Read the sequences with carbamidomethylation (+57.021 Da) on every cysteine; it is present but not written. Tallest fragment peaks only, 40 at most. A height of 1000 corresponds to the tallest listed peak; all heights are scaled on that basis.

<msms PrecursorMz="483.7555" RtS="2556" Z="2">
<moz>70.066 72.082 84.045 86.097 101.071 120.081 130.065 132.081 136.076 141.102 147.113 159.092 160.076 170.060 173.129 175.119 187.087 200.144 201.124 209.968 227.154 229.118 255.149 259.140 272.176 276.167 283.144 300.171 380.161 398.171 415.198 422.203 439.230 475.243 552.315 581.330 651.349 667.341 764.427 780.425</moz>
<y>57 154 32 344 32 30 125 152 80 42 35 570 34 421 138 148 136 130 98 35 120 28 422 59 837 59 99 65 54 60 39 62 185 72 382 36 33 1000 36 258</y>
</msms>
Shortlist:
1. WIDIYTR (confidence 99%)
Modifications: none; Elemental formula: C46H67N11O12; Calculated monoisotopic mass: 965.4971 Da; Backbone bonds with an ion: 6 of 6; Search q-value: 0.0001; Protein match: Probable ATP-dependent Clp protease proteolytic subunit 3 (clpP3, P74467); Organism: Synechocystis sp.; Order not shown by the fragments: none
Assigned peaks: y1 175.12; y2 276.17; y3 439.23; y4 552.32; y5 667.34; y6 780.43; b2 300.17; b3 415.20; y2-NH3 259.14; y3-NH3 422.20; a2 272.18; precursor-NH3++ 475.24; int(ID-CO) 201.12; int(ID) 229.12; immonium L/I 86.10; immonium Y 136.08; immonium W 159.09

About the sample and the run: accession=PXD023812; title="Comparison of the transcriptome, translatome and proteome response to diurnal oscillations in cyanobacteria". The sample analysed here came from Synechocystis sp. PCC 6803 substr. GT-I. Recorded for this sample: strain: PCC 6803 substrain GT-I; material: cells; medium: BG-11; setting: turbidostat photobioreactor, artificial day-night light regime, 7% CO2. Digestion protease: trypsin. MS/MS on Q Exactive HF, fragmentation by HCD.